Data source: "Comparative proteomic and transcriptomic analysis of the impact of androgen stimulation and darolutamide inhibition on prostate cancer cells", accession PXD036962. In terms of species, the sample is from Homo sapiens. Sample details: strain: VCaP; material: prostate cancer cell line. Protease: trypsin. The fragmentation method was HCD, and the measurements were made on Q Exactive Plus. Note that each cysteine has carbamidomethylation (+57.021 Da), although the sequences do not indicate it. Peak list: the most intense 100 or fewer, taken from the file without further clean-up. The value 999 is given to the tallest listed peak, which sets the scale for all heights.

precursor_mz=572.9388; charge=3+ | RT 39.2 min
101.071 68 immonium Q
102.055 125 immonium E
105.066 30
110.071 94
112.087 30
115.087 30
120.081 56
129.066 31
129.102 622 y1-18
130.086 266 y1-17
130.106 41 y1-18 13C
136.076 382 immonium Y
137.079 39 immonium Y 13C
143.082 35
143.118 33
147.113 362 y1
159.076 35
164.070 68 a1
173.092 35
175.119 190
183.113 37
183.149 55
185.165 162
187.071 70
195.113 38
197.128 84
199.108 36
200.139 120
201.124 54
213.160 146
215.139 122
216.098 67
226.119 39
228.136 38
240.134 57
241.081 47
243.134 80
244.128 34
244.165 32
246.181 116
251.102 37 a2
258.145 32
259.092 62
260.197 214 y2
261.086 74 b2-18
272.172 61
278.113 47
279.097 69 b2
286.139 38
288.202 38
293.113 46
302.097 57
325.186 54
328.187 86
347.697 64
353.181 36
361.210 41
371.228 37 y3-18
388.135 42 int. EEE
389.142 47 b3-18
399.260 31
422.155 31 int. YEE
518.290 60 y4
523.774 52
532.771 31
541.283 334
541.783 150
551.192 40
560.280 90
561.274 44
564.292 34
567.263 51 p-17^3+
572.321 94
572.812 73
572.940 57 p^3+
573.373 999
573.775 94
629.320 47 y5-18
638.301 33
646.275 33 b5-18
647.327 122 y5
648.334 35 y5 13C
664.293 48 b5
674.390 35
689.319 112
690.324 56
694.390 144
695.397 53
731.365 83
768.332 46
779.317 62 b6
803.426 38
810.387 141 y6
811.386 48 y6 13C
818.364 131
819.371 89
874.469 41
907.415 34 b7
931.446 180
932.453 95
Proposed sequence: (+27.99)-YSQKEDKYEEEIK
Certainty: good
Mods: formylation on the N-terminus; Molecular formula: C75H113N17O29; Mass error: +3.2 ppm; Intensity explained: 36%; Backbone bonds with an ion: 8 of 12; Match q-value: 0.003; Order taken from the database: Y1-S2, Q3-E5